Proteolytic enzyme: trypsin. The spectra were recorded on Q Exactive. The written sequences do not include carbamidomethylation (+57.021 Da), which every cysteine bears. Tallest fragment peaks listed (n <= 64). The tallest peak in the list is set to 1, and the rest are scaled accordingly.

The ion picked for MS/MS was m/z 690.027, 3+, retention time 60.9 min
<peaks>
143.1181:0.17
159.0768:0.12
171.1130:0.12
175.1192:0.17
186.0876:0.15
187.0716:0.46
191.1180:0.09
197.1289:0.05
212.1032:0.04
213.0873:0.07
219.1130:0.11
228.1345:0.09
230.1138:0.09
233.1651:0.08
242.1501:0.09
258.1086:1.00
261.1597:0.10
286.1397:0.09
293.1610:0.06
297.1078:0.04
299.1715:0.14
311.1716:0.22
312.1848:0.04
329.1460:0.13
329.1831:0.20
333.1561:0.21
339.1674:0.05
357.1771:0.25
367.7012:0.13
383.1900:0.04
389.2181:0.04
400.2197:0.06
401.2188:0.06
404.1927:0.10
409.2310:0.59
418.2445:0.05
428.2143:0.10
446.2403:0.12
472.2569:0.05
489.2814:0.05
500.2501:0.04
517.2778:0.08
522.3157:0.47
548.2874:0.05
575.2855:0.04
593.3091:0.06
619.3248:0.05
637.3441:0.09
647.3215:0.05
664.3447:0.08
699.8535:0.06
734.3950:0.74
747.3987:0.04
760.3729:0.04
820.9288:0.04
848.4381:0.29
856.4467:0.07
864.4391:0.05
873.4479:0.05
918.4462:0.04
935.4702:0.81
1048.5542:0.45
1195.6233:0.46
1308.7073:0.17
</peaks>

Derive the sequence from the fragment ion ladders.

With m/z 690.027 and charge 3+, the precursor has a neutral mass of 2067.059 Da.

Reading the y ions from the C-terminus, with water plus a proton (19.018) as the start:
y1 175.1192: +156.1014 = R
y3 409.2310: +234.1118 = a mass that would fit A + Y, or F + S, or H + P
y4 522.3157: +113.0847 = L/I
y5 637.3441: +115.0284 = D
y6 734.3950: +97.0509 = P
y7 848.4381: +114.0431 = N
y8 935.4702: +87.0321 = S
y9 1048.5542: +113.0840 = L/I
y10 1195.6233: +147.0691 = F
y11 1308.7073: +113.0840 = L/I
Step from the last y ion to MH+: 759.36 = an unresolved gap

b-ion series, N-terminus onward, starting at 1.007 (a proton):
b(n) 187.0716: +186.0643 = a mass that would fit W, or A + D, or E + G
b(n) 258.1086: +71.0370 = A
b(n) 357.1771: +99.0685 = V
b(n) 428.2143: +71.0372 = A
b(n) 575.2855: +147.0712 = F
b(n) 873.4479: +298.1624 = an unresolved gap

Across the two ladders, b 575.2855 to the complement of y 1308.7073: 185.08 = a mass that would fit A + N, or G + Q

These steps get as far as [gap 186.0643]AVAF[gap 185.08]LFLSNPDL[gap 234.1118]R, leaving the gaps open. Mass does not tell L from I, so L stands for either.

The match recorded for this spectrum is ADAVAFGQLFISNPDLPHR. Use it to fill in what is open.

186.0643: AD, 186.064 by calculation
185.08: GQ, 185.080 by calculation
234.1118: PH, 234.112 by calculation
The whole peptide comes to 2067.054 Da, against 2067.059 measured.

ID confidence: 99%
Peak identities:
258.1086 b3
935.4702 y8
734.3950 y6
409.2310 y3
522.3157 y4
1195.6233 y10
187.0716 b2
1048.5542 y9
848.4381 y7
357.1771 b4
333.1561 int(FGQ)
329.1831 a4
1308.7073 y11
143.1181 int(AV-CO)
175.1192 y1
186.0876 int(GQ)
299.1715 int(GQL)
367.7012 y6++
159.0768 a2
446.2403 int(FGQL)
171.1130 int(AV)
219.1130 int(AF)
428.2143 b5
404.1927 int(AFGQ)
261.1597 int(LF)
286.1397 int(DAV)
242.1501 int(QL)
191.1180 int(AF-CO)
637.3441 y5
230.1138 a3
233.1651 int(LF-CO)
856.4467 y15++
213.0873 int(PD)
400.2197 a5
873.4479 b9
339.1674 b4-H2O
747.3987 y13++
918.4462 y8-NH3
820.9288 y14++
575.2855 b6
389.2181 int(QLF)
212.1032 int(NP)